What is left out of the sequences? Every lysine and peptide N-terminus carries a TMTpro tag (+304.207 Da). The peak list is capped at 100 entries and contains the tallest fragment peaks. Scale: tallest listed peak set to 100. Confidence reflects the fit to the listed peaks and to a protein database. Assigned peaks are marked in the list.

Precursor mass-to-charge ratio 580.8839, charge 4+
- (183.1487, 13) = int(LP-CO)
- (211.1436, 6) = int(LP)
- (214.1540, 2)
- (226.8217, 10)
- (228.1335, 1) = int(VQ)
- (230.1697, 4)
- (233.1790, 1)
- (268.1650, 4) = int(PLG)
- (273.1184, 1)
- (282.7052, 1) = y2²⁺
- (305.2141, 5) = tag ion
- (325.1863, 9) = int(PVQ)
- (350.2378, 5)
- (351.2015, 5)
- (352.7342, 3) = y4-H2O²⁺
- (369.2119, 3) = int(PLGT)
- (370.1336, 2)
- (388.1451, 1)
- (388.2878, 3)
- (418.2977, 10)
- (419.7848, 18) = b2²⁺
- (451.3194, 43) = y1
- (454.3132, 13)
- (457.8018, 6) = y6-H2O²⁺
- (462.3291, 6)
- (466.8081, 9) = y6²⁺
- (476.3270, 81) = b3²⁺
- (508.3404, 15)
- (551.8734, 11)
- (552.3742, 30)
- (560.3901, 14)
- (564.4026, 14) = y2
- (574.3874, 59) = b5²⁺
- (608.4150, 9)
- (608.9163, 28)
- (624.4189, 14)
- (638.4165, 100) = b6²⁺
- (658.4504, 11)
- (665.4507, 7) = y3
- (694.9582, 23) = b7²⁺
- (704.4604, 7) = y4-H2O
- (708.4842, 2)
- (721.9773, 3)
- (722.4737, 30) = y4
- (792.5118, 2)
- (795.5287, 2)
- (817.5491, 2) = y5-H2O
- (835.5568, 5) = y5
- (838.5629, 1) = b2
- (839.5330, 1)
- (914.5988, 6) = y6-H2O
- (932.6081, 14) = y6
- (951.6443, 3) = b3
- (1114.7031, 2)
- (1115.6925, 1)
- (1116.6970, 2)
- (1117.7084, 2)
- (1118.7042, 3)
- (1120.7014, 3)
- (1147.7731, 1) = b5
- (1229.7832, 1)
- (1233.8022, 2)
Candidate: TKLPVQIPLGTLK (confidence 0.99)
Modified residues: only the fixed ones
Elemental formula: C90[13C]21H193N19[15N]6O26
Error: -0.4 ppm
Explained intensity: 68%
From protein: 2-succinyl-5-enolpyruvyl-6-hydroxy-3-cyclohexene-1-carboxylate synthase (menD, Q6MHQ6)
Location: 177-189
Organism: Bdellovibrio bacteriovorus
Residues whose order the peaks leave open: T1-K2, P4-V5

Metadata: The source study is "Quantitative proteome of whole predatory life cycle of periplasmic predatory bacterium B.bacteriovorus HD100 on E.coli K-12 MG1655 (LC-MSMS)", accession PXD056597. This sample is of Bdellovibrio bacteriovorus HD100 origin. Proteolysis was carried out with trypsin. Spectra from Orbitrap Fusion Lumos.